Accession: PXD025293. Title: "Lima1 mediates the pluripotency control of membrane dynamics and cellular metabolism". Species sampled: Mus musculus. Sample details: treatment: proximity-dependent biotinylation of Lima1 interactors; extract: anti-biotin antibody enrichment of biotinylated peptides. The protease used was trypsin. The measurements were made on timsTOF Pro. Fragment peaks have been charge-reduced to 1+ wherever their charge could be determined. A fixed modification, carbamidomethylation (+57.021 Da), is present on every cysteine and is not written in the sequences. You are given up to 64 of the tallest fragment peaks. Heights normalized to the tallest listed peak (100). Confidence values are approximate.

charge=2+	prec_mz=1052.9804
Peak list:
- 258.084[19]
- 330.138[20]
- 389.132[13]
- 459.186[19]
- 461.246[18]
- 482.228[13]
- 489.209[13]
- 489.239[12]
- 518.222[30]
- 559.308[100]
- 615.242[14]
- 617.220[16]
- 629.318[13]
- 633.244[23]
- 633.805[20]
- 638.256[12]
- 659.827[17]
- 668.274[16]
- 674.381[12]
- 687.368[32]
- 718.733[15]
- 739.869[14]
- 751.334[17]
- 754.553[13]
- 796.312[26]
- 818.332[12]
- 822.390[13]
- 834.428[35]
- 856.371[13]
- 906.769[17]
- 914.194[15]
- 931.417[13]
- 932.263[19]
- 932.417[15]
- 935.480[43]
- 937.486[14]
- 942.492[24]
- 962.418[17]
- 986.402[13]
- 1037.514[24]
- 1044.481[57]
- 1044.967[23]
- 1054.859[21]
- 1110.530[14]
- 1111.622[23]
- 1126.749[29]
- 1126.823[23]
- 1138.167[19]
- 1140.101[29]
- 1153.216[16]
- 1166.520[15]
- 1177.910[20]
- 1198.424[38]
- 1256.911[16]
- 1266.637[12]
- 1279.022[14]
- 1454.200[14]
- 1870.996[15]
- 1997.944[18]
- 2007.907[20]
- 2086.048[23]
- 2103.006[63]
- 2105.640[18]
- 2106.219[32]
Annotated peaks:
ion	m/z
y5	559.31
y6	687.37
y7	834.43
y8	935.48
y17	2007.91
b5	518.22
b6	633.24
b7	796.31
b6-H2O	615.24
prec-NH3^2	1044.48
int(SGED)	389.13
Rank 1: PFSGEDYTCITFQPDLSK (prob. 0.90)
Modifications: only the fixed ones
Matched intensity: 29%
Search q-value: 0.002
Organism: Mus musculus
Measured neutral mass: 2103.946 Da
Order taken from the database: F2-E5, T8-I10, P14-K18